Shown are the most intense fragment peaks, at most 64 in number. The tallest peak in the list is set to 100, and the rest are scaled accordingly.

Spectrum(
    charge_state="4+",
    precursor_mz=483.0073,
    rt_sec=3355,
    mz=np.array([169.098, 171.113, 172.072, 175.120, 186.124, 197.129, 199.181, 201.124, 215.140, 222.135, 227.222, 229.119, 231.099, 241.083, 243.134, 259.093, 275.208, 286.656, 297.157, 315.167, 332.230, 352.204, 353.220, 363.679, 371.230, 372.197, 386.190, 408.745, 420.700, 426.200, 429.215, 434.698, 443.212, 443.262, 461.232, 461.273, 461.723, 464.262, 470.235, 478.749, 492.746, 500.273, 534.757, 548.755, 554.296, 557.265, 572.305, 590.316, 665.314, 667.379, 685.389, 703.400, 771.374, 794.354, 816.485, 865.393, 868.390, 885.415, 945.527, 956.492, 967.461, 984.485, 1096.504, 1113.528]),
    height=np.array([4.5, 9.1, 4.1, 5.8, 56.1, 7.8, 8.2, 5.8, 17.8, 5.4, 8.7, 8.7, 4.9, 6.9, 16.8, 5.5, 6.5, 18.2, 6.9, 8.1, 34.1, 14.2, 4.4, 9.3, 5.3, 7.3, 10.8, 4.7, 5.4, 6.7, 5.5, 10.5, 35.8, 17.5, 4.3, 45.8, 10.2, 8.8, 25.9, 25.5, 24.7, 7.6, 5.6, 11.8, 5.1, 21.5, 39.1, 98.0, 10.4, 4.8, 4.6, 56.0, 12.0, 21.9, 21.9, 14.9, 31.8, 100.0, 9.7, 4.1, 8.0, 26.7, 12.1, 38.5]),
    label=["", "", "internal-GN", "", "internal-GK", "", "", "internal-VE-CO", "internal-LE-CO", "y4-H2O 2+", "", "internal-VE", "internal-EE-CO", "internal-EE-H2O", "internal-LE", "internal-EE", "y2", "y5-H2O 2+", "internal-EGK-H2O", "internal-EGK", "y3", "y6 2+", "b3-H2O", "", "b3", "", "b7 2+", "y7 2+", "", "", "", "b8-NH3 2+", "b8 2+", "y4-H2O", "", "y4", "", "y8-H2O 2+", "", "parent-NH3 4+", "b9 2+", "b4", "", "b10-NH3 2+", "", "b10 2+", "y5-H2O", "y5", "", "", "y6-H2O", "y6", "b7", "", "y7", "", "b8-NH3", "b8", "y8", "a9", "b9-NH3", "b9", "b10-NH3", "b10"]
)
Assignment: KLEEMT(-18.01)GNVELLEEGKK [80%]
Precursor neutral mass: 1928.000 Da

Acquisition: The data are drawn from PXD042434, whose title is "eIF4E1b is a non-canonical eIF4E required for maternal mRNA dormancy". Source species: Danio rerio. Digestion of the proteins employed trypsin. Fragmentation = HCD.